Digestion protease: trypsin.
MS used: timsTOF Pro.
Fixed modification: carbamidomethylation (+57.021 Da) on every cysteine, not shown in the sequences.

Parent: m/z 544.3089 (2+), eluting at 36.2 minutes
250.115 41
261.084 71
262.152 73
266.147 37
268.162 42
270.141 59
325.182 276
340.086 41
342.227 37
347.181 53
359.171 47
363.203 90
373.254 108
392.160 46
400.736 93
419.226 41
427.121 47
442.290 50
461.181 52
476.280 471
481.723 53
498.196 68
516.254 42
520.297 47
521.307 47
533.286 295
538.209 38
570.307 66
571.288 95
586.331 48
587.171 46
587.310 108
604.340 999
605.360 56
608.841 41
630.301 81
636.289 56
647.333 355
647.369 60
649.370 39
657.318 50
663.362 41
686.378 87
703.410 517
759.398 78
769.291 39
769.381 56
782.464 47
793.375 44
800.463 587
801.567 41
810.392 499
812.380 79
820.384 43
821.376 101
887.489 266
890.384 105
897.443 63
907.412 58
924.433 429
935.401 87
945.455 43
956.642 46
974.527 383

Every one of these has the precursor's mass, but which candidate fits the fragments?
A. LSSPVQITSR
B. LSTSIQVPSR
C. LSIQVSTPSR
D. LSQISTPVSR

Answer: A

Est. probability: 99%
Annotation: 262.15 is y2, 270.14 is b3-H2O, 363.20 is y3, 400.74 is y7^2+, 476.28 is y4, 586.33 is y5-H2O, 587.31 is y5-NH3, 604.34 is y5, 686.38 is y6-NH3, 703.41 is y6, 800.46 is y7, 887.49 is y8, 974.53 is y9